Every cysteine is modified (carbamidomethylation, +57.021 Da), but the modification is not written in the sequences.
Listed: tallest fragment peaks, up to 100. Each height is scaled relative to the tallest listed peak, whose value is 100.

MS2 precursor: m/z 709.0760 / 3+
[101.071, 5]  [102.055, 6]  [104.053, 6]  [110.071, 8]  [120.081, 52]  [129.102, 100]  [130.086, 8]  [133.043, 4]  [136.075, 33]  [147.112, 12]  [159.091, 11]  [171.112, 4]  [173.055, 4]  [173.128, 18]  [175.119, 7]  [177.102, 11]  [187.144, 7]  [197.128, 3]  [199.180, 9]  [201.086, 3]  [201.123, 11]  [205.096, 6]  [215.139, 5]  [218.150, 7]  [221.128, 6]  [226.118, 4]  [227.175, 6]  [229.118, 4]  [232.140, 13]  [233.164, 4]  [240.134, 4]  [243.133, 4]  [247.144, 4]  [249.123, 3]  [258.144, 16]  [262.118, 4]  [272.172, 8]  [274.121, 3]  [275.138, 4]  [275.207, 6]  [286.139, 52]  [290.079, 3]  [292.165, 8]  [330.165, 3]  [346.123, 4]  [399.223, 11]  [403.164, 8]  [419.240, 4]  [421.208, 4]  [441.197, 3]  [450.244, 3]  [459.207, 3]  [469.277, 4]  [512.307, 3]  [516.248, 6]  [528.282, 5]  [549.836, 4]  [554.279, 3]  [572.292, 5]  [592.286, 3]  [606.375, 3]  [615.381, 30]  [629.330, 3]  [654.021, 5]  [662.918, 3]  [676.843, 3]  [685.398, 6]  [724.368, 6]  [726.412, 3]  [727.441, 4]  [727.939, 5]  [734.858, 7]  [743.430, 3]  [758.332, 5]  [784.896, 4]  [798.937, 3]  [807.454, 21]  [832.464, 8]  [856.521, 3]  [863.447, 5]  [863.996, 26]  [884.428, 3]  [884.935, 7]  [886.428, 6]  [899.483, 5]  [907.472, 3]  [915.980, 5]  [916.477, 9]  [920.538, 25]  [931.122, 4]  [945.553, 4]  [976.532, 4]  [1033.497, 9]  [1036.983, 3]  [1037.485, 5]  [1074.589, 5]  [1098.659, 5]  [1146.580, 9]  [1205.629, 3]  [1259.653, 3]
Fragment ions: y1+ (147.112) | y2+ (275.207) | y6+ (615.381) | y8+ (856.521) | y10+ (1098.659) | y10++ (549.836) | y11++ (606.375) | y12++ (662.918) | y13++ (727.441) | y14++ (807.454) | y15++ (863.996) | y16++ (920.538) | b2+ (173.055) | b3+ (286.139) | b4+ (399.223) | b5+ (512.307) | y1-H2O+ (129.102) | y1-NH3+ (130.086) | y7-NH3+ (726.412) | y14-NH3++ (798.937) | a3+ (258.144) | internal LCE (403.164) | internal PGSVK (469.277) | internal ILCE (516.248) | imm Q (101.071) | imm E (102.055) | imm C(cam) (133.043) | y13++ isotope (727.939)
Suggested sequence: DGIILCELINKLQPGSVKK (0.99)
Modifications: only the fixed ones; Calculated mass: 2124.1977 Da; Share of listed intensity explained: 45%; Cleavages seen: 12 of 18; Species: Homo sapiens; Residues whose order the peaks leave open: D1-G2, N10-K11, L12-Q13, P14-V17

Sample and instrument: Material from Homo sapiens was analysed. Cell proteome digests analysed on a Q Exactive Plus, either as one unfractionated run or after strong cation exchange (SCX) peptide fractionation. The peptides result from digestion with trypsin. The method of fragmentation was HCD.